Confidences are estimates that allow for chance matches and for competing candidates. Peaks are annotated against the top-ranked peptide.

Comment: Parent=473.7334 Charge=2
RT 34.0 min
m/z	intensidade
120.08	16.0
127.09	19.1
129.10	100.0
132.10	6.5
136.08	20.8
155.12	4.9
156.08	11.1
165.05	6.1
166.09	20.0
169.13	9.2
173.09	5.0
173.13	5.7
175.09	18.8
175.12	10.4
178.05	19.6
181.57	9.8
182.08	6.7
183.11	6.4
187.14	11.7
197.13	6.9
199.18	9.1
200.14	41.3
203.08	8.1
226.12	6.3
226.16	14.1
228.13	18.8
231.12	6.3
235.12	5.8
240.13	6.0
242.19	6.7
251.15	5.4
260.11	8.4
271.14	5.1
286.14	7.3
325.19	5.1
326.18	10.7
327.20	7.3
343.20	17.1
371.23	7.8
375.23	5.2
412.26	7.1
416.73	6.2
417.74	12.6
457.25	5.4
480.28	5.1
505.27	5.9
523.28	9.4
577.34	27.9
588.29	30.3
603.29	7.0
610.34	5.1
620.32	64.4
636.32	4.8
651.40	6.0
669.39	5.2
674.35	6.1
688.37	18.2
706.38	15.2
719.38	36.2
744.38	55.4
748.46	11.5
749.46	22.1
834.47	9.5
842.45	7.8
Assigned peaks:
| m/z | ion |
|---|---|
| 175.09 | a(2) |
| 175.12 | y(1) |
| 203.08 | b(2) |
| 260.11 | b(3) |
| 286.14 | y(5)-NH3^2+ |
| 326.18 | y(3)-NH3 |
| 343.20 | y(3) |
| 588.29 | y(5) |
| 744.38 | y(7) |
Proposed peptides:
1. AMGVNMPAR 98%
PTMs: none
Formula: C38H67N13O11S2
Precursor error: -0.2 ppm
Bonds covered: 5 of 8
Species: Homo sapiens

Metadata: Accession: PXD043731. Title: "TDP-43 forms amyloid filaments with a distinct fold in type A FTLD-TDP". The sample analysed here came from Homo sapiens. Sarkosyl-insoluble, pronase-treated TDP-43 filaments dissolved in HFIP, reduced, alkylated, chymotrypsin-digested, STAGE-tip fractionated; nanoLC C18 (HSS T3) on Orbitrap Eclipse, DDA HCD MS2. Protein digestion was performed with chymotrypsin. Spectra from Orbitrap Eclipse, fragmentation method HCD.